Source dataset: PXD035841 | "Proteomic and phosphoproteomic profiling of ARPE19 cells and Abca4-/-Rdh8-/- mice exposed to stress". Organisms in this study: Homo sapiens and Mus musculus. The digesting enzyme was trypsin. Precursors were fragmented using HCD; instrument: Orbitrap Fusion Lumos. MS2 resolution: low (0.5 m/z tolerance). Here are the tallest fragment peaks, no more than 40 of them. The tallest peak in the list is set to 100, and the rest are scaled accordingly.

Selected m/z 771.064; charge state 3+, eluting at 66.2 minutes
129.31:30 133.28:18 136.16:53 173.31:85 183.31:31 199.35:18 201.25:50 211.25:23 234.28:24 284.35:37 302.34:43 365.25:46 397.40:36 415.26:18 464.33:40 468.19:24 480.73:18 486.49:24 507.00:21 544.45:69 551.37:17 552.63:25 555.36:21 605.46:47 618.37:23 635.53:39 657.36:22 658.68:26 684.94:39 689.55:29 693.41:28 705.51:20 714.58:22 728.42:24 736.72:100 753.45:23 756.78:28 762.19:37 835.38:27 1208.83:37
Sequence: SITIANQTNC(cam)PLYVTK(carb)VMSK [90%]
Elemental formula: C99H167N27O32S2; Theoretical neutral mass: 2310.1712 Da; Share of listed intensity explained: 61%; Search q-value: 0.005; Source protein: Dihydropyrimidinase-related protein 2 (Dpysl2, O08553); Residues: 239-258; Species: Mus musculus; Measured neutral mass: 2310.170 Da
Peak assignments: 234.28 = y2, 365.25 = y3, 464.33 = y4, 635.53 = y5, 736.72 = y6, 1208.83 = y10, 684.94 = y11 2+, 201.25 = b2, 302.34 = b3, 486.49 = b5, 728.42 = b7, 552.63 = b10 2+, 657.36 = b12 2+, 129.31 = y1-H2O, 618.37 = y5-NH3, 284.35 = b3-H2O, 397.40 = b4-H2O, 173.31 = a2, 183.31 = y3 2+ or b2-H2O, 415.26 = b4 or b8 2+, 136.16 = imm Y